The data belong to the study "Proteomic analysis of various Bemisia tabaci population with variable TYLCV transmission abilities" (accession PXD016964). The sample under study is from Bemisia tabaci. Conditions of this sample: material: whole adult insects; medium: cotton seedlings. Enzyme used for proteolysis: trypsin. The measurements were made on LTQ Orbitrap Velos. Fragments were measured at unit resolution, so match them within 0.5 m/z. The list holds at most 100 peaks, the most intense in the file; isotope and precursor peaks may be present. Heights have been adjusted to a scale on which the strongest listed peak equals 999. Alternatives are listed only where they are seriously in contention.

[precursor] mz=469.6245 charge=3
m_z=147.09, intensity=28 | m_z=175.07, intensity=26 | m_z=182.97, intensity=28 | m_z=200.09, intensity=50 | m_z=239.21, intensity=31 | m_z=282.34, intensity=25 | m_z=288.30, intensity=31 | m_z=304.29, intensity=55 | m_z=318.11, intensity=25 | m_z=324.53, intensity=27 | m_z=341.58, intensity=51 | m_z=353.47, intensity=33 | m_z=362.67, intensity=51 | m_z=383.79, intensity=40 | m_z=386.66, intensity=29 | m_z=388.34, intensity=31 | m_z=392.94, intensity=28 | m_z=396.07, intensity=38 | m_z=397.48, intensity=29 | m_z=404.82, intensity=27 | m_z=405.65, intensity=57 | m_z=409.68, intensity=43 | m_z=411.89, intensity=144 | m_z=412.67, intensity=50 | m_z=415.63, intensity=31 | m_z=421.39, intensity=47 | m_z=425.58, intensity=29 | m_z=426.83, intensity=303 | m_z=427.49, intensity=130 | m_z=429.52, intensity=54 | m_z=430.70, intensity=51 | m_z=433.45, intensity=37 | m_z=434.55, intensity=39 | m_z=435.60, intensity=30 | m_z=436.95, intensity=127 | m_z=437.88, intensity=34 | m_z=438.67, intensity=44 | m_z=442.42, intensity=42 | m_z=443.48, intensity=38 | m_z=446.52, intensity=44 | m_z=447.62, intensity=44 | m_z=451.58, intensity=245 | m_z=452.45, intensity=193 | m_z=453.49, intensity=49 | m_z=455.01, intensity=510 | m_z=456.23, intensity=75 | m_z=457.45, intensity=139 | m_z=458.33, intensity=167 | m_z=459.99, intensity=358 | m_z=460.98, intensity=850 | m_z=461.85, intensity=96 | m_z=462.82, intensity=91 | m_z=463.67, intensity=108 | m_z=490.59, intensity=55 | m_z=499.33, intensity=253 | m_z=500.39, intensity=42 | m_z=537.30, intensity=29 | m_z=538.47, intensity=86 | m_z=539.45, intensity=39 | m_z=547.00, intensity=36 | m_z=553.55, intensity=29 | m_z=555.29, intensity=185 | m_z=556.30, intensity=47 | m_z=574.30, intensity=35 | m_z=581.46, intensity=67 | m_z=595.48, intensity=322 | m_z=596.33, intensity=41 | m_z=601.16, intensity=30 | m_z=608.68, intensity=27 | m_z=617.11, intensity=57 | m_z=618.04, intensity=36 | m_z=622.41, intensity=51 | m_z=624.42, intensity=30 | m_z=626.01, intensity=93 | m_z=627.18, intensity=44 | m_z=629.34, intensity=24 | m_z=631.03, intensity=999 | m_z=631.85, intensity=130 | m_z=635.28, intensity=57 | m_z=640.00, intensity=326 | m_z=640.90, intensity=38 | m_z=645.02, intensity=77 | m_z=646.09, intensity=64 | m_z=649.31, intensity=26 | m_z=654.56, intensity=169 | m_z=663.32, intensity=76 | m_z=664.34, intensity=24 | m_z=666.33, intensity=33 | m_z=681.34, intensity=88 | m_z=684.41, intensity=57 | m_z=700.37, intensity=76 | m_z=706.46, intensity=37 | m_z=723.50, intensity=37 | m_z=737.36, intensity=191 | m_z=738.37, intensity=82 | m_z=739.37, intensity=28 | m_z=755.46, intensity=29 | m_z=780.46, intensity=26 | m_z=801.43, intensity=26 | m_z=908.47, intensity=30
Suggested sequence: VGNRKPAGKPALAK, 99%
PTMs: none; Precursor mass error: -0.1 ppm; Intensity explained: 36%; Source protein: RRM domain-containing protein (BEMITA_LOCUS12572, A0A9P0AND7); Order not fixed by the main ion series: N3-K5, P10-L12
Interpreted peaks: 631.03 b13++; 455.01 b9++; 595.48 b12++; 426.83 y9++; 499.33 y5; 555.29 b5; 654.56 y13++; 436.95 y13+++; 463.67 p-H2O+++; 626.01 y12++; 684.41 y7; 556.30 b5 isotope; 500.39 y5 isotope; 723.50 b7; 908.47 b9; 755.46 y8; 147.09 y1; 780.46 b8